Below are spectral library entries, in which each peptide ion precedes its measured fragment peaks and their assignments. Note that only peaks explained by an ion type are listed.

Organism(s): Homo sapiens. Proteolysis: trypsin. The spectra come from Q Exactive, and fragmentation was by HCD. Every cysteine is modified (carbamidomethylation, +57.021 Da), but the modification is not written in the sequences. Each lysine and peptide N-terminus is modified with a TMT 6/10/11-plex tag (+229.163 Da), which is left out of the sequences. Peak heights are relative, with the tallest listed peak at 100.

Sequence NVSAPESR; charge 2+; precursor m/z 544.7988
112.087 (Intensität 13.3) "Imm-R-NH3"
157.108 (Intensität 2.6) "y1-H2O"
158.092 (Intensität 18.1) "y1-NH3"
169.097 (Intensität 2.1) "int AP"
175.119 (Intensität 45.3) "y1"
199.107 (Intensität 8.4) "int PE-CO"
227.102 (Intensität 14.7) "int PE"
230.169 (Intensität 29.0) "intact tag"
244.140 (Intensität 3.3) "y2-H2O"
245.124 (Intensität 16.6) "y2-NH3"
262.150 (Intensität 100.0) "y2"
296.124 (Intensität 2.3) "int PES-H2O"
314.134 (Intensität 5.8) "int PES"
316.217 (Intensität 8.7) "a1"
344.212 (Intensität 35.0) "b1"
385.171 (Intensität 1.0) "int SAPE"
415.286 (Intensität 13.5) "a2"
443.281 (Intensität 20.4) "b2"
471.219 (Intensität 32.0) "y4-NH3"
488.245 (Intensität 14.3) "y4"
502.318 (Intensität 3.1) "a3"
512.302 (Intensität 7.0) "b3-H2O"
530.313 (Intensität 39.6) "b3"
535.792 (Intensität 9.8) "parent-H2O(2+)"
536.286 (Intensität 10.8) "parent-NH3(2+)"
542.254 (Intensität 3.4) "y5-NH3"
559.283 (Intensität 6.8) "y5"
573.355 (Intensität 12.2) "a4"
583.340 (Intensität 9.7) "b4-H2O"
584.325 (Intensität 2.7) "b4-NH3"
601.350 (Intensität 57.9) "b4"
646.313 (Intensität 18.9) "y6"
698.403 (Intensität 2.6) "b5"
745.381 (Intensität 13.8) "y7"
799.449 (Intensität 11.2) "a6"
810.415 (Intensität 2.0) "b6-NH3"
827.444 (Intensität 24.5) "b6"
Conf.: firm

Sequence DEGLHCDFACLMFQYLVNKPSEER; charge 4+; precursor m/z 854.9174
101.071 (Intensität 8.1) "Imm-Q"
104.053 (Intensität 4.9) "Imm-M"
110.071 (Intensität 100.0) "Imm-H"
112.087 (Intensität 4.1) "Imm-R-NH3"
120.080 (Intensität 26.3) "Imm-F"
133.042 (Intensität 18.2) "Imm-C(cam)"
136.075 (Intensität 10.4) "Imm-Y"
158.092 (Intensität 4.1) "y1-NH3"
175.118 (Intensität 30.3) "y1"
230.168 (Intensität 37.0) "intact tag"
232.074 (Intensität 5.6) "int AC"
246.126 (Intensität 8.5) "int CL-CO"
274.120 (Intensität 8.6) "int CL"
276.063 (Intensität 10.7) "int CD"
276.133 (Intensität 9.7) "int FQ"
304.160 (Intensität 16.9) "y2"
345.158 (Intensität 4.7) "int ACL"
345.195 (Intensität 7.6) "b1"
391.204 (Intensität 22.2) "b5(2+)"
405.160 (Intensität 5.6) "int CLM"
407.174 (Intensität 3.4) "int MFQ"
413.122 (Intensität 5.5) "int HCD"
423.131 (Intensität 6.6) "int CDF"
471.220 (Intensität 11.6) "b6(2+)"
474.240 (Intensität 5.7) "b2"
494.167 (Intensität 3.8) "int CDFA"
519.728 (Intensität 3.9) "b7-H2O(2+)"
528.733 (Intensität 82.8) "b7(2+)"
531.259 (Intensität 22.5) "b3"
544.797 (Intensität 3.7) "y7(2+)"
594.331 (Intensität 5.5) "y8(2+)"
602.266 (Intensität 24.1) "b8(2+)"
616.348 (Intensität 26.1) "a4"
617.286 (Intensität 20.6) "y5"
637.785 (Intensität 23.4) "b9(2+)"
644.343 (Intensität 60.4) "b4"
650.872 (Intensität 5.9) "y9(2+)"
717.800 (Intensität 15.4) "b10(2+)"
732.404 (Intensität 9.2) "y10(2+)"
753.406 (Intensität 6.3) "a5"
774.340 (Intensität 5.3) "b11(2+)"
781.401 (Intensität 13.7) "b5"
787.920 (Intensität 3.9) "y11-NH3(2+)"
796.433 (Intensität 5.5) "y11(2+)"
869.966 (Intensität 10.2) "y12(2+)"
935.486 (Intensität 7.4) "y13(2+)"
935.987 (Intensität 9.7) "y13(2+) iso1"
992.028 (Intensität 5.2) "y14(2+)"
1056.458 (Intensität 3.6) "b7"
1071.561 (Intensität 3.3) "y7-NH3"
1072.043 (Intensität 5.0) "y15(2+)"
1088.586 (Intensität 7.9) "y7"
1107.564 (Intensität 4.1) "y16(2+)"
1187.658 (Intensität 7.5) "y8"
1300.740 (Intensität 5.7) "y9"
1463.802 (Intensität 5.3) "y10"
Conf.: firm